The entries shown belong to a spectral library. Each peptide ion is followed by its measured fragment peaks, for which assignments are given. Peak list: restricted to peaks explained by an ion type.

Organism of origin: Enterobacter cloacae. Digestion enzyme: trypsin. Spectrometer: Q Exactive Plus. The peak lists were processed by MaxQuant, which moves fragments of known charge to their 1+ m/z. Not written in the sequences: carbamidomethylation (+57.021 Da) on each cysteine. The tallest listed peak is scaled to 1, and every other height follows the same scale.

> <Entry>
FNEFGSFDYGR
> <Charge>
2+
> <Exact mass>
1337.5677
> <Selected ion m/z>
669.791
#质荷比 相对强度 归属
102.055 0.03 E immonium
120.081 0.95 F immonium
136.076 0.04 Y immonium
175.119 0.07 y1
216.098 0.04 int(NE-CO)
226.082 0.05 int(NE-H2O)
232.141 0.06 y2
234.124 0.07 a2
244.093 0.10 int(NE)
245.093 0.20 b2-NH3
262.119 0.51 b2
363.166 0.03 a3
374.135 0.17 b3-NH3
378.178 0.03 y3-NH3
391.162 0.27 b3
395.205 0.43 y3
493.208 0.12 y4-NH3
510.233 0.13 y4
657.301 0.16 y5
744.333 0.20 y6
783.339 0.07 y7-H2O
801.354 1.00 y7
948.423 0.73 y8
1059.450 0.10 y9-H2O
1077.466 0.46 y9
1191.509 0.09 y10
Assignment confidence: 0.99

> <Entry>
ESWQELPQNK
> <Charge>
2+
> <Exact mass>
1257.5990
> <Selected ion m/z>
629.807
#质荷比 相对强度 归属
101.072 0.06 Q immonium
129.103 0.11 y1-H2O
147.113 0.05 y1
159.092 0.60 W immonium
226.119 0.11 int(PQ)
258.110 0.10 int(QE)
261.156 0.20 y2
274.120 0.05 int(SW)
315.146 0.12 int(WQ)
340.162 0.06 int(PQN)
372.189 0.05 y3-NH3
385.151 0.14 b3-H2O
402.178 0.06 int(SWQ)
444.189 0.06 int(WQE)
469.241 0.10 y4-NH3
486.268 1.00 y4
513.205 0.09 b4-H2O
599.353 0.23 y5
642.252 0.11 b5-H2O
710.386 0.06 y6-H2O
728.396 0.26 y6
838.443 0.08 y7-H2O
839.427 0.23 y7-NH3
856.453 0.18 y7
1042.535 0.07 y8
Assignment confidence: 0.99

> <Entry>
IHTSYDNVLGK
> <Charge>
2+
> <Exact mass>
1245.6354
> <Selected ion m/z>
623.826
#质荷比 相对强度 归属
86.097 0.28 L/I immonium
110.072 0.39 H immonium
129.103 0.18 y1-H2O
130.087 0.08 y1-NH3
136.076 0.12 Y immonium
147.113 0.14 y1
186.124 0.10 y2-H2O
204.135 0.40 y2
223.156 0.19 a2
239.115 0.11 int(HT)
251.151 1.00 b2
317.219 0.24 y3
352.198 0.09 b3
813.352 0.07 b7-H2O
831.363 0.13 b7
895.453 0.26 y8
912.422 0.16 b8-H2O
930.436 0.19 b8
978.485 0.09 y9-H2O
996.501 0.81 y9
1115.550 0.58 y10-H2O
1133.562 0.44 y10
Assignment confidence: 0.99

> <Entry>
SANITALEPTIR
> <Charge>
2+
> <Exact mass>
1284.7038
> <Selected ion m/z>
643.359
#质荷比 相对强度 归属
131.082 0.07 a2
141.066 0.08 b2-H2O
159.077 0.12 b2
175.119 0.14 y1
200.140 0.19 int(NI-CO)
228.135 0.08 int(NI)
273.119 0.37 b3
358.209 0.10 a4
386.203 0.07 b4
469.277 0.04 y4-NH3
486.305 0.33 y4
615.349 0.18 y5
728.431 0.32 y6
799.468 0.57 y7
900.516 1.00 y8
1013.600 0.12 y9
Assignment confidence: 0.99